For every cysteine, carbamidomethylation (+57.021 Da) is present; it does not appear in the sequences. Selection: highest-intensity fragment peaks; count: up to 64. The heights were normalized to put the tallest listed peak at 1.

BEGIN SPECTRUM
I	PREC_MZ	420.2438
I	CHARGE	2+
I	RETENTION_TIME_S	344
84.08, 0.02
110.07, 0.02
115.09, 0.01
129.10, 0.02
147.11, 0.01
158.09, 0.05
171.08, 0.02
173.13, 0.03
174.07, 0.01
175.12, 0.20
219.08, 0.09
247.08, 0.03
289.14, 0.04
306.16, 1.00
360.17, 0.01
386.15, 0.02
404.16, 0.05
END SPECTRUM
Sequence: HIDAGAKK, tentative, 60%; or none of these, tentative, 40%
Neutral mass: 838.473 Da
Peak labels:
m/z 84.08: imm(K-17)
m/z 110.07: imm(H)
m/z 129.10: y1-18
m/z 147.11: y1

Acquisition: Sample from Saccharomyces cerevisiae. Conditions of this sample: method: nano C18 LC, Orbitrap Fusion DDA, label-free. Protease: trypsin. Fragmentation technique: HCD.